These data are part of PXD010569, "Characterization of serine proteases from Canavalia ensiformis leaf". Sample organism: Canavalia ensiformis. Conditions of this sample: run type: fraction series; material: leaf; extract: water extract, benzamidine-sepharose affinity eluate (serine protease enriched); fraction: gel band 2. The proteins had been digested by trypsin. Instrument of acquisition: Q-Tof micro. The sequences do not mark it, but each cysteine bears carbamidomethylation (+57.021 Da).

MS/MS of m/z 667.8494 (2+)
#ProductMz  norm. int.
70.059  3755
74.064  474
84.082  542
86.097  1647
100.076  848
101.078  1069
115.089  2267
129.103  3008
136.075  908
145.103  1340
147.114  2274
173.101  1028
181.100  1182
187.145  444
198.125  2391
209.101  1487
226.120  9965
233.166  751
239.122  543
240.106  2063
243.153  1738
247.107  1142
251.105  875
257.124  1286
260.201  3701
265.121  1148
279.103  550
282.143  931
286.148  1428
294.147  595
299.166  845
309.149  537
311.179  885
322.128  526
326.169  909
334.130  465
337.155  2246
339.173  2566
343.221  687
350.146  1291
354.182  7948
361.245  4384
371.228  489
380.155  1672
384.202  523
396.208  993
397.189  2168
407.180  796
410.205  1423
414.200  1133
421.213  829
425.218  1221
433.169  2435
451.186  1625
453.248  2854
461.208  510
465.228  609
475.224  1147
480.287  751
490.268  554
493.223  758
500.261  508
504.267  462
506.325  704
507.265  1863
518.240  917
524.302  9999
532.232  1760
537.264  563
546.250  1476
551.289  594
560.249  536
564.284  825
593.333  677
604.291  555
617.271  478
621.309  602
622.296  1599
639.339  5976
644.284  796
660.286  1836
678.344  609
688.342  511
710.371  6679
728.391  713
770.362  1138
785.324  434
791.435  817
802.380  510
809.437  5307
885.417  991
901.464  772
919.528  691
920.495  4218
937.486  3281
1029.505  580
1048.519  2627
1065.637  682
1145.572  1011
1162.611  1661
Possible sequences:
  ATPQQVADYTLK, probability 99%
PTMs: none
Error: -2.6 ppm
Intensity explained: 38%
Bonds covered: 9 of 11
Marked peaks: y4 at 524.30 | y6 at 710.37 | y5 at 639.34 | y7 at 809.44 | y3 at 361.25 | y2 at 260.20 | y8 at 937.49 | y1-H2O at 129.10 | internal-PQQV at 453.25 | y9-NH3 at 1048.52 | y1 at 147.11 | y10 at 1162.61 | L/I immonium at 86.10 | internal-ADYT at 451.19 | y5-NH3 at 622.30 | internal-QVAD at 414.20 | y10-NH3 at 1145.57 | Y immonium at 136.08 | y7-H2O at 791.44 | b7-H2O at 678.34 | K-NH3 immonium at 84.08